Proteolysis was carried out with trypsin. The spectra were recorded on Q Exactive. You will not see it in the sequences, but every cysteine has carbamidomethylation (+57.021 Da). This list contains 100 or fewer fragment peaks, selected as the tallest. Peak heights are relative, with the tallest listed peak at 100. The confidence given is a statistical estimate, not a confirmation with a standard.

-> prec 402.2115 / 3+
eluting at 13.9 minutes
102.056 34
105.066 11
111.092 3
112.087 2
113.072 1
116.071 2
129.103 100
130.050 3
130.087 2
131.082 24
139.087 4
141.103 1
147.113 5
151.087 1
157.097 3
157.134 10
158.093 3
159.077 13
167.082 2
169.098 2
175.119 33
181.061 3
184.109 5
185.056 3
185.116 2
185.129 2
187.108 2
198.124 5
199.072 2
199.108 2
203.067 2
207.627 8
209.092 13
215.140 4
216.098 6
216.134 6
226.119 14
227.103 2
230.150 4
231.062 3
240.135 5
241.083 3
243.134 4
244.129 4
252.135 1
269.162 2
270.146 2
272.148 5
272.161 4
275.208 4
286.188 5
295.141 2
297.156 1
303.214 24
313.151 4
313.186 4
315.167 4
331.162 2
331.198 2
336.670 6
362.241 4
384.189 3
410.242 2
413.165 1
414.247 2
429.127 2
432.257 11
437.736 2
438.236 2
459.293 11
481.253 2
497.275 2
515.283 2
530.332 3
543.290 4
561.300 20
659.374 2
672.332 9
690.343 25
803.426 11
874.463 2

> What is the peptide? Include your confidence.
DKSALEEEKR
Confidence: very high, 98%

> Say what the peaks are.
Imm-E	102.056
Imm-R-NH3	112.087
y1-NH3+	158.093
y1+	175.119
y3-H2O++	207.627
a2+	216.134
b2-H2O+	226.119
b2-NH3+	227.103
b2+	244.129
y4-H2O++	272.148
internal-SAL	272.161
y2-NH3+	286.188
y2+	303.214
b3-H2O+	313.151
b3+	331.162
y5-H2O++	336.670
b4-H2O+	384.189
y3-H2O+	414.247
y3+	432.257
y7++	437.736
y8++	481.253
b5-H2O+	497.275
b5+	515.283
y4-H2O+	543.290
y4+	561.300
y5-H2O+	672.332
y5+	690.343
y6+	803.426
y7+	874.463

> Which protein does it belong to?
Myocilin (Myoc, O70624), residues 134 to 143 (shared; other genes: 1).

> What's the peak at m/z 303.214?
Peak m/z 303.214 -> y2+: the last 2 residues (KR), charge 1+.

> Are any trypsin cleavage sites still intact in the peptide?
2; cleavage was missed after K2 and K9.